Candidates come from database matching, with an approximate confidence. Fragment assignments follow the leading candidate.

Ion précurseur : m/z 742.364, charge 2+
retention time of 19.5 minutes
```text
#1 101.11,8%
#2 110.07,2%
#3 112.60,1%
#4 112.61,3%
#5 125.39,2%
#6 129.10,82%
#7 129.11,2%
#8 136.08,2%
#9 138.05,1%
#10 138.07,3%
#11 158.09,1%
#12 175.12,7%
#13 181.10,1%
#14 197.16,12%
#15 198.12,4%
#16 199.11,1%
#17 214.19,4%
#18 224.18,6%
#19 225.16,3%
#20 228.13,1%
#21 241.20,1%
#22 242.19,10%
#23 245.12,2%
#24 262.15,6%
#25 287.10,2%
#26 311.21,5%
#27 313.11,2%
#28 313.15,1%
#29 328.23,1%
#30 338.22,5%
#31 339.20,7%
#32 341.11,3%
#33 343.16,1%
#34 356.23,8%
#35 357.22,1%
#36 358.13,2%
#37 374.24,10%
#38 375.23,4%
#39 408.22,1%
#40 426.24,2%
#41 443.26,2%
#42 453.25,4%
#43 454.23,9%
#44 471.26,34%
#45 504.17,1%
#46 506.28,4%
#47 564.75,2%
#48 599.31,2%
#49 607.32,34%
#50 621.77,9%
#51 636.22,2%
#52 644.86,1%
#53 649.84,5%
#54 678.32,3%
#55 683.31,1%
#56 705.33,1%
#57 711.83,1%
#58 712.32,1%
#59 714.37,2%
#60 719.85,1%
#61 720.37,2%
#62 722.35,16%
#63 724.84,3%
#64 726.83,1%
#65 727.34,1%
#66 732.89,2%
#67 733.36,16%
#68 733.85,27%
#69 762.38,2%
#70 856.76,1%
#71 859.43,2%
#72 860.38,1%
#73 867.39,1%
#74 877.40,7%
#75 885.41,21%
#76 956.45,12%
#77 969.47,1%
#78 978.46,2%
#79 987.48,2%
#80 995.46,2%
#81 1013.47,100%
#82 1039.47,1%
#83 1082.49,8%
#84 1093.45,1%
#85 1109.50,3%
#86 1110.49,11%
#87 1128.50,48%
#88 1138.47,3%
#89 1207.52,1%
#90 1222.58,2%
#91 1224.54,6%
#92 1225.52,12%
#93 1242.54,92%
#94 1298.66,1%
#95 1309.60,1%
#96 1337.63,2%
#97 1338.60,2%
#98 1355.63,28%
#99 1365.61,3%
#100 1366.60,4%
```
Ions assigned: 175.12 y1 +R; 262.15 y2 +S; 375.23 y3 +I; 506.28 y4 +M; 607.32 y5 +T; 722.35 y6 +D; 885.41 y7 +Y; 956.45 y8 +A; 1013.47 y9 +G; 1128.50 y10 +D; 564.75 y10^2; 1242.54 y11 +N; 621.77 y11^2; 1355.63 y12 +I; 678.32 y12^2; 242.19 b2 +KI; 356.23 b3 +N; 471.26 b4 +D; 599.31 b6 +GA; 762.38 b7 +Y; 877.40 b8 +D; 978.46 b9 +T; 1109.50 b10 +M; 1222.58 b11 +I; 1309.60 b12 +S; 158.09 y1-NH3; 245.12 y2-NH3; 705.33 y6-NH3; 995.46 y9-H2O; 1110.49 y10-H2O; 1224.54 y11-H2O; 1225.52 y11-NH3; 1338.60 y12-NH3; 224.18 b2-H2O; 225.16 b2-NH3; 338.22 b3-H2O; 339.20 b3-NH3; 453.25 b4-H2O; 454.23 b4-NH3; 860.38 b8-NH3; 101.11 a1; 214.19 a2; 328.23 a3; 443.26 a4; 733.36 precursor-H2O^2; 733.85 precursor-NH3^2; 228.13 int(IN); 287.10 int(NDG); 343.16 int(IND); 358.13 int(NDGA); 136.08 imm Y
Suggested sequence: KINDGAYDTMISR
Confidence: 0.99
Chemical formula: C62H102N18O22S; Matched intensity: 75%; From protein: Type II site-specific deoxyribonuclease (Amuc_1564, B2ULJ8); Protein positions: 78-90; Order taken from the database: none

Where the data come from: Organism: Akkermansia muciniphila ATCC BAA-835. The protease here was trypsin. Note that the data were acquired on Orbitrap Exploris 480 with HCD fragmentation.